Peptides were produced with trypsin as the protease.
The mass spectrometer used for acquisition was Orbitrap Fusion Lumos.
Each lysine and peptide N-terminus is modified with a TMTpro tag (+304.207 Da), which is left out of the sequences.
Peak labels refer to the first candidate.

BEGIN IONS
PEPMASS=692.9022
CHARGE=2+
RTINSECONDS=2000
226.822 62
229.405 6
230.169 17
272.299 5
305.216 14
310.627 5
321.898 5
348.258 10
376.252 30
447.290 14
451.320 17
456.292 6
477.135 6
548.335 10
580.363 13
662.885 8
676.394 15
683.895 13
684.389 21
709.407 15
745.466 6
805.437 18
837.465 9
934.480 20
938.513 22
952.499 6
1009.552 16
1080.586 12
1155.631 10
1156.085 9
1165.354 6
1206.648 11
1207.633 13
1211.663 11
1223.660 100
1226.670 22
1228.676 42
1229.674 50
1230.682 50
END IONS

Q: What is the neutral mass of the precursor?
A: It is 1383.790 Da, since (m/z − 1.00728) × 2 gives that value.

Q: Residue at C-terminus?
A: Lysine, K.

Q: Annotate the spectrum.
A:
mz,ion
451.320,y1 +K
580.363,y2 +E
709.407,y3 +E
837.465,y4 +Q
938.513,y5 +T
1009.552,y6 +A
376.252,b1 +A
447.290,b2 +A
548.335,b3 +T
676.394,b4 +Q
805.437,b5 +E
934.480,b6 +E
348.258,a1
683.895,precursor-H2O²⁺
684.389,precursor-NH3²⁺
305.216,whole tag

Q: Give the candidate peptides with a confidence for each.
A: AATQEEK
Match confidence: near certain

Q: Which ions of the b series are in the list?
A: b1, b2, b3, b4, b5 and b6.